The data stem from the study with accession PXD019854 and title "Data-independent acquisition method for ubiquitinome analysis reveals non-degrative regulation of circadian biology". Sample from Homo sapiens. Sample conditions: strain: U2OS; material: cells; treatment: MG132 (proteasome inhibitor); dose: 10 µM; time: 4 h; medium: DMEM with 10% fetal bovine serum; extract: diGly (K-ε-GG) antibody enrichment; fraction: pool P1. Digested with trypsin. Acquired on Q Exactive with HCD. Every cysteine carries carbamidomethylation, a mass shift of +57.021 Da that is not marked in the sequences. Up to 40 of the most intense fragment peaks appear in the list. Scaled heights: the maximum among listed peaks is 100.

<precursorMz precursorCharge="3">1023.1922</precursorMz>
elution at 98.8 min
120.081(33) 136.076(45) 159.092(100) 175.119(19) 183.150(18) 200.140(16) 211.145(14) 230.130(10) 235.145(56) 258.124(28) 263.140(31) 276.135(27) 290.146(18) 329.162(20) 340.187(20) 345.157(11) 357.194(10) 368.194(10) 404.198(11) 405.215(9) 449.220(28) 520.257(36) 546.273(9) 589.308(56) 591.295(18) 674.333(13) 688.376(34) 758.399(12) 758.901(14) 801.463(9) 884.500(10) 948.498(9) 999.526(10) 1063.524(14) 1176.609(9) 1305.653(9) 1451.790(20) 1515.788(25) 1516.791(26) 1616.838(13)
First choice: YVWAATAGGVFQSITPIEIDM[+15.9949]IVGK[+114.0429]DR
How sure: 99%
Modifications: oxidation on M21 and a diglycine remnant of ubiquitin on K25; Monoisotopic mass: 3066.5485 Da; Mass error: +2.1 ppm; Matched intensity: 93%; Protein: Profilin-2 (PFN2, P35080); Position in protein: 30-56; Taxon: Homo sapiens; Neutral mass: 3066.555 Da; Order taken from the database: Y1-V2, T6-I14, P16-I17, G24-K25
Fragment assignments: 175.12: y1; 290.15: y2; 589.31: y4; 688.38: y5; 801.46: y6; 948.50: y7; 1063.52: y8; 1176.61: y9; 1305.65: y10; 1515.79: y12; 758.40: y12^2; 1616.84: y13; 263.14: b2; 449.22: b3; 520.26: b4; 591.30: b5; 884.50: y7-CH4SO; 999.53: y8-CH4SO; 1451.79: y12-CH4SO; 674.33: b6-H2O; 235.15: a2; 183.15: internal PI-CO; 211.15: internal PI; 230.13: internal WA-CO; 258.12: internal WA; 276.14: internal FQ; 329.16: internal WAA; 340.19: internal PIE; 357.19: internal VWA; 120.08: Imm-F; 136.08: Imm-Y; 159.09: Imm-W; 758.90: y12^2 isotope; 1516.79: y12 isotope